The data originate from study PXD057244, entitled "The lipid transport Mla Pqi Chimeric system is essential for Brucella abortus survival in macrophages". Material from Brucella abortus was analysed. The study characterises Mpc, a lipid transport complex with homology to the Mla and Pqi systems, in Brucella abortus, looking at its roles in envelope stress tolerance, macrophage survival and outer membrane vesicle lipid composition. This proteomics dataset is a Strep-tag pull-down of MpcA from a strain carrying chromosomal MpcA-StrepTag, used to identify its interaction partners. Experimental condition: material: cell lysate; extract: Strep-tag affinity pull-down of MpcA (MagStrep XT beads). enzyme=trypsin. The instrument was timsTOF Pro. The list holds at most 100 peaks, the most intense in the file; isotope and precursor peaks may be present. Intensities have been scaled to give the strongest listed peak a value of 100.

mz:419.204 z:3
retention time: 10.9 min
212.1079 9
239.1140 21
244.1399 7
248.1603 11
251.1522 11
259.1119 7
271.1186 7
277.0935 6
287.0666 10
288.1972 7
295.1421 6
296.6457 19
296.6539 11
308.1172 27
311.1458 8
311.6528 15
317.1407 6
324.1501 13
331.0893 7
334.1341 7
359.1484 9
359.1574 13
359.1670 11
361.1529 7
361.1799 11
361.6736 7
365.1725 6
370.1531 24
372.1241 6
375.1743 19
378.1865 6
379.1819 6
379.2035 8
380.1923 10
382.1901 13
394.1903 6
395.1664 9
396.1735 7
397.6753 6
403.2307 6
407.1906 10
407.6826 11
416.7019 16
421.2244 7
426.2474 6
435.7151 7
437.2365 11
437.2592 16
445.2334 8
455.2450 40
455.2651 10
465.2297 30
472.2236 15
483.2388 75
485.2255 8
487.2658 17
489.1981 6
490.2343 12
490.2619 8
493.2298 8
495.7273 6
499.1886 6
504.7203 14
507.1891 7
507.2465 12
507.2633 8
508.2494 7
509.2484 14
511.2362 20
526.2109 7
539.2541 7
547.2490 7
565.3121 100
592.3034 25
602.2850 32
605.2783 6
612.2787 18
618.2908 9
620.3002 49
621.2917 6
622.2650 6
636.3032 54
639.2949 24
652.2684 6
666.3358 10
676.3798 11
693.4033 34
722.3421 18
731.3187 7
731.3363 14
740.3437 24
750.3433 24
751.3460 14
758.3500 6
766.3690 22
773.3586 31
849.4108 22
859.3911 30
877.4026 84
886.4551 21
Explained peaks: {"239.1140": "b2", "248.1603": "y2", "361.1529": "int QMT", "370.1531": "b3", "375.1743": "b6++", "378.1865": "y6-H2O++", "379.2035": "y3", "380.1923": "int LHE", "382.1901": "int MLH", "395.1664": "int HEQ", "455.2450": "a4", "465.2297": "b4-H2O", "483.2388": "b4", "490.2343": "y4-NH3", "495.7273": "b8-H2O++", "504.7203": "b8++", "507.2633": "y4", "508.2494": "int LHEQ", "509.2484": "y8++", "511.2362": "int MLHE", "526.2109": "int HEQM", "592.3034": "a5", "602.2850": "b5-H2O", "618.2908": "y5-H2O", "620.3002": "b5", "636.3032": "y5", "731.3363": "b6-H2O", "773.3586": "y6", "849.4108": "a7", "859.3911": "b7-H2O", "877.4026": "b7", "886.4551": "y7"}
Best match: HTMLHEQMTK
Confidence: 0.99
PTMs: none; Share of listed intensity explained: 47%; Backbone bonds with an ion: 7 of 9; Source protein: Citrate synthase (gltA, Q57CZ1); Location: 111-120; Measured neutral mass: 1254.590 Da; Stretches of unproven order: H1-T2, T9-K10